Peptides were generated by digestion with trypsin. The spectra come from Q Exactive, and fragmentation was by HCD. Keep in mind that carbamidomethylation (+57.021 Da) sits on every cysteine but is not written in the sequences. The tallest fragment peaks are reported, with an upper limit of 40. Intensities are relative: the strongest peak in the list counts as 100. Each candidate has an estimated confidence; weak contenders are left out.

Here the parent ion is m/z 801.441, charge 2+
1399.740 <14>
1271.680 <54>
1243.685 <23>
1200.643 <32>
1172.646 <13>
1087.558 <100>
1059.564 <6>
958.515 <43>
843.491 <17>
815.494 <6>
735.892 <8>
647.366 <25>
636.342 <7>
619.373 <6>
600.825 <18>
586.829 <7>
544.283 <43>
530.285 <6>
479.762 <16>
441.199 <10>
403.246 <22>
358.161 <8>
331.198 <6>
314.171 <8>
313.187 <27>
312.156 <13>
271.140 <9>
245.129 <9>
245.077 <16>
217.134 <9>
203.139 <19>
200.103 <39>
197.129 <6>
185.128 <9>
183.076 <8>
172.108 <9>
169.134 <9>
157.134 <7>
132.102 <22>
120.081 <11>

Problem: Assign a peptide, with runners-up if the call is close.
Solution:
* VFRPFPVDELAQAL 0.99

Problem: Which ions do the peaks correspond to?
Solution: 120.081 = immonium F, 132.102 = y1, 169.134 = PV-CO internal, 172.108 = AQ-CO internal, 185.128 = y2-H2O, 197.129 = PV internal, 200.103 = AQ internal, 203.139 = y2, 217.134 = PF-CO internal, 245.077 = DE internal, 245.129 = PF internal, 271.140 = AQA internal, 312.156 = PVD internal, 313.187 = y3-H2O, 314.171 = y3-NH3, 331.198 = y3, 358.161 = DEL internal, 403.246 = b3, 441.199 = PVDE internal, 479.762 = b8++, 544.283 = b9++, 600.825 = b10++, 619.373 = a5, 636.342 = b11++, 647.366 = b5, 735.892 = b13++, 815.494 = a7, 843.491 = b7, 958.515 = b8, 1059.564 = a9, 1087.558 = b9, 1172.646 = a10, 1200.643 = b10, 1243.685 = a11, 1271.680 = b11, 1399.740 = b12

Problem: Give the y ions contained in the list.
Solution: y1, y2 and y3.